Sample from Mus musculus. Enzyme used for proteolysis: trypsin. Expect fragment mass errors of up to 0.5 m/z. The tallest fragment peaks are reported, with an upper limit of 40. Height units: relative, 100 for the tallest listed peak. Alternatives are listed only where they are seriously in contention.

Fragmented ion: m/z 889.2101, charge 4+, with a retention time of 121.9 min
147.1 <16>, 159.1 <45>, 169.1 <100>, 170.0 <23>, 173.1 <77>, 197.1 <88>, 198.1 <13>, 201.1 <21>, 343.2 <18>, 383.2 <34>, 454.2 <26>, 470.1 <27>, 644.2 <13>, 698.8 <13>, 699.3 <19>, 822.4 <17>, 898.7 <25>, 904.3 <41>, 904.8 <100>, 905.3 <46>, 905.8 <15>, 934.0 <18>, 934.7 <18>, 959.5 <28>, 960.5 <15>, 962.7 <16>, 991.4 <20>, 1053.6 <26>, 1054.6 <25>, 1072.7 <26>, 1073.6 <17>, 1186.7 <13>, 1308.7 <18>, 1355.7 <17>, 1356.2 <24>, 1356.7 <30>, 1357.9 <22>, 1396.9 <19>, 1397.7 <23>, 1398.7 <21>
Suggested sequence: TVPVWSSSPPTC[Carbamidomethyl]EKIIC[Carbamidomethyl]SQPNILHGVIVSGYK (90%)
Molecular formula: C159H253N41O47S2
Explained intensity: 37%
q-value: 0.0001
Neutral mass: 3552.811 Da
Order taken from the database: T1-V2, P3-S8, P9-Q19, P20-I22, V26-V28, S29-Y31
Peak annotations: 147.1 is y1 | 454.2 is y4 | 383.2 is y7^2 | 822.4 is y8 | 959.5 is y9 | 1072.7 is y10 | 1396.9 is y13 | 698.8 is y13^2 | 1355.7 is y24^2 | 904.3 is y24^3 | 201.1 is b2 | 934.0 is y17-18^2 | 173.1 is a2 | 159.1 is imm. W | 960.5 is y9 M+1 | 1073.6 is y10 M+1